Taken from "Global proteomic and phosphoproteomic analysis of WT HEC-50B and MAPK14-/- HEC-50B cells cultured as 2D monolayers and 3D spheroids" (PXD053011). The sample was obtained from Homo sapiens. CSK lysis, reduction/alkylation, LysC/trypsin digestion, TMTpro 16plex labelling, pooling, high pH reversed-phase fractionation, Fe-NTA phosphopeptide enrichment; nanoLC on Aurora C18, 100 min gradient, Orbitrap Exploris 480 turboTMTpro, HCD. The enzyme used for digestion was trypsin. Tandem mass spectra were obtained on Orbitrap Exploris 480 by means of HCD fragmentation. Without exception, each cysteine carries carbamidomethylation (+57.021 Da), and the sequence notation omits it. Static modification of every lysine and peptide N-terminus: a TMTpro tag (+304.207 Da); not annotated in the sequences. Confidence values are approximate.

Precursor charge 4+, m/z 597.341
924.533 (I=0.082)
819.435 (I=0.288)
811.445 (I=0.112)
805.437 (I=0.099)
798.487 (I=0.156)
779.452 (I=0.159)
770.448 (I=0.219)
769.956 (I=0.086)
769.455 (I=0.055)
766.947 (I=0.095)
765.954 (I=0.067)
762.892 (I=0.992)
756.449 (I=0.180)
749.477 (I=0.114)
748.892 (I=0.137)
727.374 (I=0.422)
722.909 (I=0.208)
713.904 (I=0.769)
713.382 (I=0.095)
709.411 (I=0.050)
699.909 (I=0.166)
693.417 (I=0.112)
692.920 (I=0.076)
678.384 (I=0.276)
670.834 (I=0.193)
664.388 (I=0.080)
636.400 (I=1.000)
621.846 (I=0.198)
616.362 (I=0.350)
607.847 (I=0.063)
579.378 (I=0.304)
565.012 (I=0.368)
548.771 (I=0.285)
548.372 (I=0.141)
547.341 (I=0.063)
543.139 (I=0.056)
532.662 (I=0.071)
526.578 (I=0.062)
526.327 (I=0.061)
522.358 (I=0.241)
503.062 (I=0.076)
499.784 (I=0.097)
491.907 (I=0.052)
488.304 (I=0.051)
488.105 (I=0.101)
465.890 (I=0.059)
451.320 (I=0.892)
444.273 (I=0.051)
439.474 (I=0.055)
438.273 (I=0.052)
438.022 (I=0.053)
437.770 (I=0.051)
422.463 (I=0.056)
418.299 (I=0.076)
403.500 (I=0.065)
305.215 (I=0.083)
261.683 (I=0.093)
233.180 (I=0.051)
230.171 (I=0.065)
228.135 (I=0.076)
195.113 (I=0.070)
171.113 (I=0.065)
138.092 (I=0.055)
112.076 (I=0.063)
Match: LES[+79.9663]PERPFLAILGGAK
Reliability: 0.99
PTMs: phosphorylation on S3
Theoretical neutral mass: 2385.3318 Da
Intensity explained: 65%
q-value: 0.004
From protein: Phosphoglycerate kinase 1 (PGK1, P00558)
Position in protein: 201-216
Stretches of unproven order: S3-R6, P7-F8
Ions assigned: y(4) at 636.400, b(10)^2 at 762.892, y(1) at 451.320, b(10)-H3PO4^2 at 713.904, b(9)^2 at 727.374, b(3)-H3PO4 at 616.362, y(3) at 579.378, b(11)^2 at 819.435, b(6)^2 at 548.771, b(9)-H3PO4^2 at 678.384, y(2) at 522.358, b(11)-H3PO4^2 at 770.448, b(8)-H3PO4^2 at 621.846, b(8)^2 at 670.834, y(5) at 749.477, b(6)-H3PO4^2 at 499.784, y(2)^2 at 261.683, tag ion at 305.215, b(1) at 418.299, int. LGG at 228.135, int. LG at 171.113, b(2) at 547.341